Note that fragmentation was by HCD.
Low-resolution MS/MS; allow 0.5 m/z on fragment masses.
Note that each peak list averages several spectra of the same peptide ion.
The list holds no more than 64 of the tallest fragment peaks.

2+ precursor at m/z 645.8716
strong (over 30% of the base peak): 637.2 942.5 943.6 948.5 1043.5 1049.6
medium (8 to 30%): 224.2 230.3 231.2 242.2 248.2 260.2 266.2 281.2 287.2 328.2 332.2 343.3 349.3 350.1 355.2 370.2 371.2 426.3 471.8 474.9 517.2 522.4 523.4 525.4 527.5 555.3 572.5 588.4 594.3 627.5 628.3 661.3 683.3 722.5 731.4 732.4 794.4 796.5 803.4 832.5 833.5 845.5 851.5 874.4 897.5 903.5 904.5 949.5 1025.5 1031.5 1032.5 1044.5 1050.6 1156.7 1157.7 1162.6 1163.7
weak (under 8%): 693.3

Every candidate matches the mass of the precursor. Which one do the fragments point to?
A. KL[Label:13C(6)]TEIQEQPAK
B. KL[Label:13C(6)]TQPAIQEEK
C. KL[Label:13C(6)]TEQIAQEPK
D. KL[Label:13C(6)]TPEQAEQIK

Choice D (KL[Label:13C(6)]TPEQAEQIK). b and y ions that find a matching peak: 8 for A, 9 for B, 9 for C and 14 for D.

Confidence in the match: 99%
Fragment ions:
260.2: y2
517.2: y4
588.4: y5
845.5: y7
942.5: y8
471.8: y8++
1043.5: y9
522.4: y9++
1162.6: y10
248.2: b2
349.3: b3
903.5: b8
1031.5: b9
242.2: y2-H2O
370.2: y3-H2O
1025.5: y9-H2O
231.2: b2-NH3
332.2: b3-NH3
637.2: precursor-H2O++
904.5: b8 iso1
943.6: y8 iso1
1032.5: b9 iso1
1044.5: y9 iso1
1163.7: y10 iso1